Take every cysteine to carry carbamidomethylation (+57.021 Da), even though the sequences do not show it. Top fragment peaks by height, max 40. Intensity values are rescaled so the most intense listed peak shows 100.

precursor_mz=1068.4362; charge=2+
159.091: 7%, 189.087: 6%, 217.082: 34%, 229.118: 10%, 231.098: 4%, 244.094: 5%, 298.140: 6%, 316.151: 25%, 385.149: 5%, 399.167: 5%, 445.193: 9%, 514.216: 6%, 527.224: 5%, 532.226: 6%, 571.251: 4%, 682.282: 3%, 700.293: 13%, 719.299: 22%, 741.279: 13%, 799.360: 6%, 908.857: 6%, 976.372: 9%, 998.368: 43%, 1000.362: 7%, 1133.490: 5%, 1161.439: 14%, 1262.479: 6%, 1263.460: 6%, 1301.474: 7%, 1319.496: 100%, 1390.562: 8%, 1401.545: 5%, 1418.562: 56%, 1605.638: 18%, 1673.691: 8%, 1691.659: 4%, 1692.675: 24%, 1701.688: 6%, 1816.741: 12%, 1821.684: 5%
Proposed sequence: SEVESWVGTYPCPWDQSS with a sodium ion in place of a proton (+21.982 Da); the site is not settled (fairly confident)
From protein: Serine hydroxymethyltransferase (SMACR_07643, A0A8S8ZYD5)
Residues: 533-550
Organism: Sordaria macrospora
Explained peaks:
- 741.279: y6
- 998.368: y8
- 1161.439: y9
- 1262.479: y10
- 1319.496: y11
- 1418.562: y12
- 1691.659: y14
- 217.082: b2
- 316.151: b3
- 445.193: b4
- 532.226: b5
- 1301.474: y11-H2O
- 1401.545: y12-NH3
- 298.140: b3-H2O
- 514.216: b5-H2O
- 700.293: b6-H2O
- 799.360: b7-H2O
- 189.087: a2
- 229.118: int EV
- 159.091: imm W

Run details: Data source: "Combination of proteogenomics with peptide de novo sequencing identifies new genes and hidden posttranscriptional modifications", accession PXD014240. The sample material stems from Sordaria macrospora. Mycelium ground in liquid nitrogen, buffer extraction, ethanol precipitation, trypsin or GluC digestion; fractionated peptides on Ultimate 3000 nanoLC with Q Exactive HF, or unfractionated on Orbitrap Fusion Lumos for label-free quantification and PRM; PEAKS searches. Sample conditions: strain: R19027 (wild type); genotype: wild type; genome: PRJNA391581; material: mycelium; time: 7 days; medium: BMM liquid medium; method: trypsin digestion, pH 8. The proteins were cleaved with trypsin.